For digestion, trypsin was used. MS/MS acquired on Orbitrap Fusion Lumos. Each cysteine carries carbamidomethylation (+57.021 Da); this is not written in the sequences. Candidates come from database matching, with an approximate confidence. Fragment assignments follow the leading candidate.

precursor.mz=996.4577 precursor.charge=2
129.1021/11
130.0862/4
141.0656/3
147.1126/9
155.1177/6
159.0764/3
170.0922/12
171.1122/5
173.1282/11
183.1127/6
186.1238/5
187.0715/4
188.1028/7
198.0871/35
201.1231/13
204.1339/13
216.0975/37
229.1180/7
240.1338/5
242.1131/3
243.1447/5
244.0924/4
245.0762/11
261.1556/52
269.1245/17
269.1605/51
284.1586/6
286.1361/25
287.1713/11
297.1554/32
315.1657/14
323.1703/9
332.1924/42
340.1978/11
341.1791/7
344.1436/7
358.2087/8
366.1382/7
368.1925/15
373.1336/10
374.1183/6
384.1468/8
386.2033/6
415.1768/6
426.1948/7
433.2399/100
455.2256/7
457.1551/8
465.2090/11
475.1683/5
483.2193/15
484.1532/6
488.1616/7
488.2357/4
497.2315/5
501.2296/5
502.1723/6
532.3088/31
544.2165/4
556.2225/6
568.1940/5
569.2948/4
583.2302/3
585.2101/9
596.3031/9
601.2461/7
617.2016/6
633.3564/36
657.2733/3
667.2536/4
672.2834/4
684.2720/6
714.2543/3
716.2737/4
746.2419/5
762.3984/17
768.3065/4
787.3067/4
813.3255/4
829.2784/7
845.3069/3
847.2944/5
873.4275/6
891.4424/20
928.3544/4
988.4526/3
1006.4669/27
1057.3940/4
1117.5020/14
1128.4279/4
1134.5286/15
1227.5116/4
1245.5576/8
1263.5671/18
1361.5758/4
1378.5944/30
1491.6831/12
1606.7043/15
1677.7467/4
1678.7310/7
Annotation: y1 147.1126; y2 204.1339; y3 261.1556; y4 332.1924; y5 433.2399; y6 532.3088; y7 633.3564; y8 762.3984; y9 891.4424; y10 1006.4669; y11 1134.5286; y12 1263.5671; y13 1378.5944; y14 1491.6831; y15 1606.7043; y16 1677.7467; b3 216.0975; b4 315.1657; b5 386.2033; b6 501.2296; y1-H2O 129.1021; y1-NH3 130.0862; y2-H2O 186.1238; y3-H2O 243.1447; y9-H2O 873.4275; y10-H2O 988.4526; y11-NH3 1117.5020; y12-H2O 1245.5576; y13-NH3 1361.5758; b3-H2O 198.0871; b4-H2O 297.1554; b5-H2O 368.1925; b6-H2O 483.2193; b7-H2O 596.3031; a3 188.1028; a4 287.1713; a5 358.2087; int GT-H2O 141.0656; int GT 159.0764; int VA 171.1122; int TV-CO 173.1282; int TV-H2O 183.1127; int AD 187.0715; int TV 201.1231; int DL 229.1180; int QD 244.0924; int DE 245.0762; int DLD 344.1436; int DEQ 373.1336; int DEE 374.1183; int DEET 475.1683; int DEQD 488.1616
Putative IDs:
  GGTVADLDEQDEETVTAGGK, probability 0.99
Matched intensity: 69%; Backbone bonds with an ion: 17 of 19